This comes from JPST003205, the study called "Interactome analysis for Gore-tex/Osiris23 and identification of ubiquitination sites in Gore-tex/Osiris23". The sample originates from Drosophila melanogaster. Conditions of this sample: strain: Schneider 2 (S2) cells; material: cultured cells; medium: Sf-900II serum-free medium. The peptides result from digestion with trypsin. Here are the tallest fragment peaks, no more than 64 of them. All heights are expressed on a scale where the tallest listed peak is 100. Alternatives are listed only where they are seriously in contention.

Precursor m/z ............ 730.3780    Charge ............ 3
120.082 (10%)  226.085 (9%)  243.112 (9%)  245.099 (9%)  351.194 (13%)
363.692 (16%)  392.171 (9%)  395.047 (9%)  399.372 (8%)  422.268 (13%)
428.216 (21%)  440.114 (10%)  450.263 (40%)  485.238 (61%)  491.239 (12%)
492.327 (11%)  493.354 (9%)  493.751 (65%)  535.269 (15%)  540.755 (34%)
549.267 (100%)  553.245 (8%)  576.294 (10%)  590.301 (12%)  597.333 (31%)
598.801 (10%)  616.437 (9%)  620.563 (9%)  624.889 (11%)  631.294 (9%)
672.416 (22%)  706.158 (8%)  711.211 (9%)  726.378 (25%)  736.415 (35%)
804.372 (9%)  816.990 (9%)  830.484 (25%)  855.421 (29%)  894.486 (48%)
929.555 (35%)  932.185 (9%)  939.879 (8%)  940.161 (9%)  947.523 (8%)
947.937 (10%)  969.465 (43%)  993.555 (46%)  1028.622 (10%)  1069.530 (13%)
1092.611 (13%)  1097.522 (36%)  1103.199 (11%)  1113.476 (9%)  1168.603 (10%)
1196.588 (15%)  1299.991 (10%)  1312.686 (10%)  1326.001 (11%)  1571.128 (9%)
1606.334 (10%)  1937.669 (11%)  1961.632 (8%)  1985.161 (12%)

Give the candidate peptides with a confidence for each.
RGHVFEENQVVGTPM[Oxidation]FVVK (confidence 0.99)

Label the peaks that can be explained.
  120.082 Imm-F
  243.112 NQ internal
  245.099 PM[Oxidation] internal
  351.194 b(3)
  363.692 b(6)(2+)
  392.171 PM[Oxidation]F internal
  422.268 a(4)
  428.216 b(7)(2+)
  450.263 b(4)
  485.238 b(8)(2+)
  491.239 PM[Oxidation]FV internal
  492.327 y(4)
  540.755 b(9)-NH3(2+)
  549.267 b(9)(2+)
  597.333 b(5)
  598.801 b(10)(2+)
  672.416 y(6)-CH4SO
  726.378 b(6)
  736.415 y(6)
  830.484 y(8)-CH4SO
  855.421 b(7)
  894.486 y(8)
  929.555 y(9)-CH4SO
  969.465 b(8)
  993.555 y(9)
  1028.622 y(10)-CH4SO
  1069.530 a(9)
  1097.522 b(9)
  1168.603 a(10)
  1196.588 b(10)

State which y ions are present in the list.
y4, y6, y8 and y9.

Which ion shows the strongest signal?
Identity of m/z 549.267: b(9)(2+) - the first 9 residues (RGHVFEENQ), charge 2+.

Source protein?
Eukaryotic translation elongation factor 2 (eEF2, P13060), residues 753 to 771.